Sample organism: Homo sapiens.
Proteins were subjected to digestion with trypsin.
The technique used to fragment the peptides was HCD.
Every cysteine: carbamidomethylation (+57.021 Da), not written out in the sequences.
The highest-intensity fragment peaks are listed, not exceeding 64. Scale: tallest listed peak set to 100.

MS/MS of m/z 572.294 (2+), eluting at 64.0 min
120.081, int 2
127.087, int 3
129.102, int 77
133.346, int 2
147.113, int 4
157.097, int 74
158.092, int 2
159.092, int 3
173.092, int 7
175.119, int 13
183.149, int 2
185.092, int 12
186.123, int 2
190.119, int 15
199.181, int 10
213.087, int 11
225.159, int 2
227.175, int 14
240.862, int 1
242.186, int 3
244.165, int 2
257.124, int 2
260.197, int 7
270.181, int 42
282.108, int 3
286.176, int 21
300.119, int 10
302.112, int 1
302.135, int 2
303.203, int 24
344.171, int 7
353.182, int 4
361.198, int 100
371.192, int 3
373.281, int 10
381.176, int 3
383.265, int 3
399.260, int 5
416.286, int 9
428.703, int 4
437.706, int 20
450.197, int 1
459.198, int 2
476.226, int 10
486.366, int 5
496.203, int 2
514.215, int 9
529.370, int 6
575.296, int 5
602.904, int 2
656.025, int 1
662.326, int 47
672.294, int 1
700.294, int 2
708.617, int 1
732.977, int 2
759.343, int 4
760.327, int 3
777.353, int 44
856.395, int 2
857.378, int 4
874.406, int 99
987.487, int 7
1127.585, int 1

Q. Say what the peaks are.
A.
- 175.119: y1 +R
- 361.198: y2 +W
- 476.226: y3 +D
- 575.296: y4 +V
- 662.326: y5 +S
- 777.353: y6 +D
- 874.406: y7 +P
- 437.706: y7++
- 987.487: y8 +L
- 157.097: b1 +[+43.0058]-I
- 270.181: b2 +L
- 158.092: y1-NH3
- 344.171: y2-NH3
- 459.198: y3-NH3
- 759.343: y6-H2O
- 760.327: y6-NH3
- 856.395: y7-H2O
- 857.378: y7-NH3
- 428.703: y7-H2O++
- 129.102: a1
- 242.186: a2
- 185.092: int(PD-CO)
- 213.087: int(PD)
- 282.108: int(PDS-H2O)
- 300.119: int(PDS)
- 302.112: int(DW)
- 302.135: int(DSV)
- 514.215: int(PDSVD)
- 700.294: int(PDSVDW)
- 159.092: immonium W

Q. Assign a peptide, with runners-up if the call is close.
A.
  [+43.0058]-ILPDSVDWR: 0.99

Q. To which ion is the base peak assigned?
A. It is y2 at m/z 361.198: the last 2 residues (WR), charge 1+.